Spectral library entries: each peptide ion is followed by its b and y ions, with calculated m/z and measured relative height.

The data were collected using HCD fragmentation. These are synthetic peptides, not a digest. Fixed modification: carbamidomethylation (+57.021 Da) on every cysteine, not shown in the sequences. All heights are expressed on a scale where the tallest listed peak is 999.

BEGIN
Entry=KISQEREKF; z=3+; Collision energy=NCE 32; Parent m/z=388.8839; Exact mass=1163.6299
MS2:
166.086 = 539 <y1>
242.186 = 40 <b2>
294.181 = 100 <y2>
329.218 = 30 <b3>
418.717 = 100 <y6++>
423.224 = 30 <y3>
436.235 = 70 <b7++>
462.233 = 569 <y7++>
500.283 = 40 <b8++>
518.775 = 270 <y8++>
579.325 = 150 <y4>
708.367 = 370 <y5>
836.426 = 340 <y6>
871.463 = 260 <b7>
923.458 = 999 <y7>
END

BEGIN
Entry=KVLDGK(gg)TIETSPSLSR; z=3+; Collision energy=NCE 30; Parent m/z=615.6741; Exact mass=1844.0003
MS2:
175.119 = 100 <y1>
228.171 = 70 <b2>
262.151 = 50 <y2>
280.164 = 280 <y5++>
323.680 = 60 <y6++>
341.255 = 70 <b3>
375.235 = 40 <y3>
428.748 = 40 <b7++>
456.282 = 140 <b4>
462.267 = 170 <y4>
485.290 = 30 <b8++>
513.303 = 40 <b5>
549.811 = 40 <b9++>
559.320 = 999 <y5>
600.335 = 30 <b10++>
646.352 = 440 <y6>
666.859 = 20 <y11++>
695.370 = 30 <y12++>
747.400 = 689 <y7>
752.884 = 30 <y13++>
755.441 = 120 <b6>
809.426 = 170 <y14++>
856.489 = 140 <b7>
876.442 = 709 <y8>
969.573 = 60 <b8>
989.526 = 140 <y9>
1090.574 = 80 <y10>
1098.615 = 60 <b9>
END

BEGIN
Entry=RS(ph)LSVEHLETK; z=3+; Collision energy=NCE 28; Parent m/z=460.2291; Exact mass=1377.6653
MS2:
147.113 = 819 <y1>
248.160 = 999 <y2>
314.177 = 709 <y5++>
324.107 = 100 <b2>
377.203 = 160 <y3>
378.698 = 90 <y6++>
428.232 = 559 <y7++>
445.200 = 789 <b7++>
490.287 = 629 <y4>
501.742 = 220 <b8++>
524.223 = 240 <b4>
566.263 = 679 <b9++>
616.787 = 170 <b10++>
623.291 = 120 <b5>
627.346 = 649 <y5>
752.334 = 509 <b6>
756.389 = 300 <y6>
889.393 = 120 <b7>
END

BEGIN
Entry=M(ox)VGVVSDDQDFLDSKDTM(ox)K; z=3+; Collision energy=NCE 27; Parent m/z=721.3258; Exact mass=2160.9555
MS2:
147.113 = 70 <y1>
247.111 = 450 <b2>
294.148 = 30 <y2>
304.133 = 260 <b3>
395.196 = 90 <y3>
403.201 = 240 <b4>
502.269 = 70 <b5>
510.223 = 70 <y4>
550.768 = 100 <y9++>
608.282 = 20 <y10++>
672.311 = 120 <y11++>
725.350 = 120 <y6>
729.824 = 120 <y12++>
787.338 = 70 <y13++>
830.854 = 679 <y14++>
880.388 = 799 <y15++>
929.922 = 180 <y16++>
953.461 = 120 <y8>
958.433 = 999 <y17++>
1007.967 = 100 <y18++>
1062.441 = 50 <b10>
1100.529 = 90 <y9>
1215.556 = 80 <y10>
1343.615 = 40 <y11>
1660.701 = 30 <y14>
END

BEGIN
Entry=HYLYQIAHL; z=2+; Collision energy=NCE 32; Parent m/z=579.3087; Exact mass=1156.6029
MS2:
269.161 = 999 <y2>
301.130 = 919 <b2>
340.198 = 350 <y3>
353.171 = 100 <b5++>
409.713 = 40 <b6++>
414.214 = 200 <b3>
445.232 = 10 <b7++>
453.282 = 140 <y4>
513.761 = 170 <b8++>
577.277 = 150 <b4>
581.341 = 70 <y5>
705.336 = 400 <b5>
744.404 = 260 <y6>
818.420 = 270 <b6>
857.488 = 430 <y7>
889.457 = 539 <b7>
1020.551 = 330 <y8>
END

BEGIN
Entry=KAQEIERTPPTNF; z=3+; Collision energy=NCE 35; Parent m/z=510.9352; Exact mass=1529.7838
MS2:
166.086 = 829 <y1>
200.139 = 100 <b2>
229.124 = 20 <b4++>
280.129 = 130 <y2>
285.666 = 30 <b5++>
328.198 = 90 <b3>
428.238 = 170 <b7++>
457.241 = 340 <b4>
478.762 = 999 <b8++>
527.288 = 350 <b9++>
570.325 = 70 <b5>
575.282 = 60 <y5>
575.814 = 150 <b10++>
626.338 = 310 <b11++>
666.333 = 20 <y11++>
683.360 = 260 <b12++>
699.367 = 40 <b6>
855.468 = 40 <b7>
956.516 = 90 <b8>
END